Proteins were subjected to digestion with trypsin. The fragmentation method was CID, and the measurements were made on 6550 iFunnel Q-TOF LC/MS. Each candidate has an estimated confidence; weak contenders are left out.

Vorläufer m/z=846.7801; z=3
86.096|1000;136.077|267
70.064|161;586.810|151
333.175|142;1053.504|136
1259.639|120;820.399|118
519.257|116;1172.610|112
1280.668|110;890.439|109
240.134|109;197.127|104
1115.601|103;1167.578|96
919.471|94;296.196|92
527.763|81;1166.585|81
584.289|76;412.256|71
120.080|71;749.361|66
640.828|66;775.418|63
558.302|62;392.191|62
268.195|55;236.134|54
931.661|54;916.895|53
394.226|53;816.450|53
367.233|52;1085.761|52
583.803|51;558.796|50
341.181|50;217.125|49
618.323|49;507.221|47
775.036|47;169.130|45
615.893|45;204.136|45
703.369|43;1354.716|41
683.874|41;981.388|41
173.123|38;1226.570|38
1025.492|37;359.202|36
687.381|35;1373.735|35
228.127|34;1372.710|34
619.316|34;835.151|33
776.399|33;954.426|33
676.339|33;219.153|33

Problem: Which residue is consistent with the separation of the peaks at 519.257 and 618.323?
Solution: It works out to 99.066, which fits valine (V) (residue mass 99.068).

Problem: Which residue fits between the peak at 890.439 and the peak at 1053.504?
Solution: Gap of 163.065 observed, consistent with residue mass 163.063 for tyrosine (Y).

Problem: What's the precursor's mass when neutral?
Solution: 2537.318 Da, found by subtracting 1.00728 from the m/z and multiplying the difference by 3.

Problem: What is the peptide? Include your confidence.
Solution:
#1 PFFNGLVDYIISGPVVAMVWEGK: 0.99

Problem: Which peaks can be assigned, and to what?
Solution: Imm-P (70.06) | Imm-L/I (86.10) | Imm-F (120.08) | Imm-Y (136.08) | int PV (197.13) | y2+ (204.14) | int PVV (296.20) | y3+ (333.18) | int SGPV (341.18) | int PVVA (367.23) | b3+ (392.19) | y4+ (519.26) | y10++ (558.30) | y11++ (586.81) | y5+ (618.32) | b6+ (676.34) | y6+ (749.36) | b7+ (775.42) | y7+ (820.40) | b8+ (890.44) | y8+ (919.47) | b9+ (1053.50) | y10+ (1115.60) | b10+ (1166.59) | b10+ isotope (1167.58) | y11+ (1172.61) | y12+ (1259.64) | y13-H2O+ (1354.72) | y13+ (1372.71)

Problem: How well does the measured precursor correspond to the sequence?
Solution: The calculated m/z is 846.7749, so the error is +6.1 ppm.

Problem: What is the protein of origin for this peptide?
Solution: Nucleoside diphosphate kinase (L484_001634, W9SL33, Morus notabilis), residues 56 to 78.

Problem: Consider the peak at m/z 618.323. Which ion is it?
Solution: The peak at m/z 618.323 is y5+: the last 5 residues (VWEGK), charge 1+.

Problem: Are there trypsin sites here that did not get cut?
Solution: None were missed.